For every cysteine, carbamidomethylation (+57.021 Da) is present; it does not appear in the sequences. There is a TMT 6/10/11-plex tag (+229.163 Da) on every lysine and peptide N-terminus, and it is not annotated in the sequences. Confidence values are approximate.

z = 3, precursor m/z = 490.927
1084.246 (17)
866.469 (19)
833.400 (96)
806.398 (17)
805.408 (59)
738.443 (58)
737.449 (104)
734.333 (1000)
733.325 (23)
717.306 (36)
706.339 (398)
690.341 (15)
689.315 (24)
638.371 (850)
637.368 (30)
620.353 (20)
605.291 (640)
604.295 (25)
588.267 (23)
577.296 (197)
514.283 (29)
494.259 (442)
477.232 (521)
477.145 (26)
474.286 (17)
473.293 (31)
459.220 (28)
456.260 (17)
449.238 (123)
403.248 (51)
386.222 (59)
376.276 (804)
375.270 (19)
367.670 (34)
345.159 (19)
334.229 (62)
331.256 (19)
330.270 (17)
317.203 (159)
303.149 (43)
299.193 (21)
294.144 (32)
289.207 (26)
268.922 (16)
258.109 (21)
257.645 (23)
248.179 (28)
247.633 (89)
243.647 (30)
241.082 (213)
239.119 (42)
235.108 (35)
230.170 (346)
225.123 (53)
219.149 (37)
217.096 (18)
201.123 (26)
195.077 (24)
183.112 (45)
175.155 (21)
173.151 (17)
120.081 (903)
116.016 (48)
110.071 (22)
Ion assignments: 734.33 [b4], 120.08 [imm F], 638.37 [y3], 376.28 [y1], 605.29 [b3], 477.23 [b2], 706.34 [a4], 230.17 [whole tag], 577.30 [a3], 317.20 [b1], 449.24 [a2], 833.40 [b5], 805.41 [a5], 717.31 [b4-NH3], 473.29 [y2-H2O], 459.22 [b2-H2O], 289.21 [a1], 588.27 [b3-NH3], 258.11 [internal QE]
Top hit: SCQEVFDK - 0.99
PTMs: only the fixed ones
Theoretical neutral mass: 1469.7590 Da
Intensity explained: 75%
Protein match: Beta-1,4-glucuronyltransferase 1 (B4GAT1, O43505)
Residues the ladder does not order: F6-D7

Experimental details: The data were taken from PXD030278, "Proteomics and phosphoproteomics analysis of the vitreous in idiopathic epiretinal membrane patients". Species of origin: Homo sapiens. Sample details: material: vitreous humor. The digesting enzyme was trypsin. Instrument: Orbitrap Exploris 480, HCD.